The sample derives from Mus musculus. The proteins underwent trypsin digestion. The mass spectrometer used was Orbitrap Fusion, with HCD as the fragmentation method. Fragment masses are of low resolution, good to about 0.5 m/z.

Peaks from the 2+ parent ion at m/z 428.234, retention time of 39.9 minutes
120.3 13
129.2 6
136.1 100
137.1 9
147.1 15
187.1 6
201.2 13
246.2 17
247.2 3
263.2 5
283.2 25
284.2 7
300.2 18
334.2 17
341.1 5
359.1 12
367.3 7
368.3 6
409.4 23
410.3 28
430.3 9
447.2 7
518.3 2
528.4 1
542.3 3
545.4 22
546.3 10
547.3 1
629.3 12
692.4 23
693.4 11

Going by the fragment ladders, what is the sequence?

For the precursor at m/z 428.234 in charge state 2+, the neutral mass is 854.453 Da.

y ladder, starting at 19.018 for water plus a proton, read from the C-terminus:
y1 147.1: +128.1 = K/Q
y2 246.2: +99.1 = V
y4 430.3: +184.1 = a gap, perhaps A + L/I, or P + S
y5 545.4: +115.1 = D
y6 692.4: +147.0 = F
Remaining mass between the last y ion and MH+: 163.1 = Y

These singly charged ions give only part of the sequence: YFD<gap 184.1>V(K/Q).

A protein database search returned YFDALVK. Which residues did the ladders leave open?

184.1 Da is AL, whose residues add up to 184.121.
Its calculated mass is 854.454 Da, and the precursor gives 854.453.

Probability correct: 99%
Annotated peaks:
283.2,a2
692.4,y6
545.4,y5
246.2,y2
147.1,y1
693.4,y6+i
546.3,y5+i
430.3,y4
129.2,y1-18
528.4,y5-17